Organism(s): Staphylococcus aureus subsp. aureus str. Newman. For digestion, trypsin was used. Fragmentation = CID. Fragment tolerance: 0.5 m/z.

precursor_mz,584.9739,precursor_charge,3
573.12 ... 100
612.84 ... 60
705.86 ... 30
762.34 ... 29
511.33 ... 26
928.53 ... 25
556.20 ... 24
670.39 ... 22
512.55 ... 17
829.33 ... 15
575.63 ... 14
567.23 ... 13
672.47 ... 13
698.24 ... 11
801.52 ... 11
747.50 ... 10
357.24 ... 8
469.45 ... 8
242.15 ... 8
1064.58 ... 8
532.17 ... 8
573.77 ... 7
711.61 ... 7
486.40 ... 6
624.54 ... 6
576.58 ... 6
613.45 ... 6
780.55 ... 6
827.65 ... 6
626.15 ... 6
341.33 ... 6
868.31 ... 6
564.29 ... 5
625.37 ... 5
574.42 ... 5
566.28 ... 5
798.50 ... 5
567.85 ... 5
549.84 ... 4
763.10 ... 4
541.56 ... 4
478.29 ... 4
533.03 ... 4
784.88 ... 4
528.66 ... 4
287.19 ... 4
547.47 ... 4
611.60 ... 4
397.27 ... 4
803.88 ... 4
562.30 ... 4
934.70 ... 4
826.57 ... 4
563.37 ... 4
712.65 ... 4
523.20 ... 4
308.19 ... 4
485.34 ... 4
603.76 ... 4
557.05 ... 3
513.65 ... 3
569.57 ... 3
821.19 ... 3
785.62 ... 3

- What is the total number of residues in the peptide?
  The peptide has 16 residues.

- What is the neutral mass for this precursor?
  From (m/z − 1.00728) × 3 we get 1751.900 Da.

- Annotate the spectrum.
  573.12 [y5]; 612.84 [y11++]; 705.86 [y13++]; 762.34 [y14++]; 511.33 [b5-H2O]; 556.20 [y10++ or y5-NH3]; 670.39 [y12++]; 672.47 [y6]; 801.52 [y7]; 357.24 [y3]; 469.45 [y8++]; 486.40 [y4]; 541.56 [b10++]; 397.27 [b4-NH3]

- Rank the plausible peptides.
  QTIADLSSK[+8.0142]EVSEATR[+10.0083]
Confidence: 99%

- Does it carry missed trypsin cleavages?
  No site was missed.

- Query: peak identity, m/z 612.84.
  Assignment for m/z 612.84: y11++, i.e. the last 11 residues (LSSKEVSEATR), charge 2+.

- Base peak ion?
  m/z 573.12 = y5; the last 5 residues (SEATR), charge 1+.

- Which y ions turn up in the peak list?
  y3, y4, y5, y6, y7, y8, y11, y12, y13 and y14.